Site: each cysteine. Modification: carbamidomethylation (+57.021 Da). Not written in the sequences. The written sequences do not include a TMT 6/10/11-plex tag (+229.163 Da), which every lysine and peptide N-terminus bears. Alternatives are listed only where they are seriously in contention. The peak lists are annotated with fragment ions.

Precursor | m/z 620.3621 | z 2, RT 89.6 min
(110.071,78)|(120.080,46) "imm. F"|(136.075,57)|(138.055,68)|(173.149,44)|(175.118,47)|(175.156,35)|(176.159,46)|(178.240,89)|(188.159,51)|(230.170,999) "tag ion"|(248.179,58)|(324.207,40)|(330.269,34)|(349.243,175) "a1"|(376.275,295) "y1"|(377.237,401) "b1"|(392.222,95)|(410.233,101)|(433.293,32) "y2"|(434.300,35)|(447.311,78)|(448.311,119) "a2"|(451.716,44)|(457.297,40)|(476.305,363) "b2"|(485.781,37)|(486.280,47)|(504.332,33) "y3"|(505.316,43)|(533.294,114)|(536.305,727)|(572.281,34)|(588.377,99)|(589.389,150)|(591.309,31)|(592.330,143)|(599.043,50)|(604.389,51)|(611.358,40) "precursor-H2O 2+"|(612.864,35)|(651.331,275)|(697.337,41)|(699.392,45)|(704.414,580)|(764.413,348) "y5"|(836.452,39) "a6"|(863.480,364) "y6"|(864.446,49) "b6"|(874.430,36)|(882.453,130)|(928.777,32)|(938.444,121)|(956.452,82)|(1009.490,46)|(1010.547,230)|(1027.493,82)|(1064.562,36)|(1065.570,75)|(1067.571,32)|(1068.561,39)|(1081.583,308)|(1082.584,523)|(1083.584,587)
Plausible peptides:
- FVMEAGK, probability 95%
PTMs: only the fixed ones; Elemental formula: C51[13C]8H96N10[15N]2O14S; Calculated monoisotopic mass: 1238.7099 Da; Error: -0.2 ppm; Matched intensity: 36%; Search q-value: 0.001; Protein match: Beta-mannosidase (MANBA, A0ABI7YBW0); Residues: 739-745

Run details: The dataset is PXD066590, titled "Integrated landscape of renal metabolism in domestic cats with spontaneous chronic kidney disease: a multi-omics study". Biological source: Felis catus. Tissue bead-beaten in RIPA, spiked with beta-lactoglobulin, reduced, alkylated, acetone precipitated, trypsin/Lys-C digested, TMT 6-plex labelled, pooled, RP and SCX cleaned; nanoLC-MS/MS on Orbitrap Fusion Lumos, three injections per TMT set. Experimental condition: material: kidney cortex. Protease for the digest: trypsin. The experiment used Orbitrap Fusion Lumos as its mass spectrometer.